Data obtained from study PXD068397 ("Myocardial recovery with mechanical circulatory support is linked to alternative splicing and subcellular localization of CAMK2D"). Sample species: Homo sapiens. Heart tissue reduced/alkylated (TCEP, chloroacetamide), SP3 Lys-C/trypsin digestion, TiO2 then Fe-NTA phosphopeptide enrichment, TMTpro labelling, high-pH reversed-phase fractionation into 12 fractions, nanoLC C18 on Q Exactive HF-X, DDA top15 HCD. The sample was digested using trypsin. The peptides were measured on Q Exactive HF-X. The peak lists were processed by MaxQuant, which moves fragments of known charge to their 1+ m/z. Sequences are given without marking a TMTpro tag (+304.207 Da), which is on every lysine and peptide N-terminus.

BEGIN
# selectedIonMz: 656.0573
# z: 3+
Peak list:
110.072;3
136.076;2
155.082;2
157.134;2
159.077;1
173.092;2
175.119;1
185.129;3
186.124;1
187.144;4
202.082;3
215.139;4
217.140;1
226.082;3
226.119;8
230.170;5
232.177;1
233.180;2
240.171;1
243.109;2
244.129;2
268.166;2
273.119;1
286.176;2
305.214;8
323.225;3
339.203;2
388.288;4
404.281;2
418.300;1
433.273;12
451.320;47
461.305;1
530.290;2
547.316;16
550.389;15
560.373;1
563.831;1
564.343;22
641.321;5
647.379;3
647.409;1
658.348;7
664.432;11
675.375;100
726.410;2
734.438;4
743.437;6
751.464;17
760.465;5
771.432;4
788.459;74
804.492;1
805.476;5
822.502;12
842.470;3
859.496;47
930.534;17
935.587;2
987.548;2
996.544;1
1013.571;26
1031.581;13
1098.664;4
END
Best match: QNQLAATLASNVK (confidence 99%)
Formula: C73[13C]14H150N20[15N]4O26; Calculated mass: 1965.1504 Da; Precursor mass error: -0.2 ppm; Taxon: Homo sapiens; Measured neutral mass: 1965.150 Da; Order not fixed by the main ion series: none
Annotation: 155.082 = internal-AT-H2O; 157.134 = internal-LA-CO; 159.077 = internal-AS; 173.092 = internal-AT; 185.129 = internal-LA; 187.144 = internal-TL-CO; 202.082 = internal-SN; 215.139 = internal-TL; 226.119 = internal-AAT-H2O; 243.109 = internal-NQ; 244.129 = internal-AAT; 268.166 = internal-ATL-H2O; 273.119 = internal-ASN; 286.176 = internal-ATL; 305.214 = intact tag; 433.273 = b1; 451.320 = y1; 530.290 = b2-NH3; 547.316 = b2; 550.389 = y2; 647.379 = a3; 647.409 = y3-NH3; 658.348 = b3-NH3; 664.432 = y3; 675.375 = b3; 734.438 = y4-NH3; 751.464 = y4; 760.465 = a4; 771.432 = b4-NH3; 788.459 = b4; 804.492 = y5-H2O; 805.476 = y5-NH3; 822.502 = y5; 842.470 = b5-NH3; 859.496 = b5; 930.534 = b6; 935.587 = y6; 1013.571 = b7-H2O; 1031.581 = b7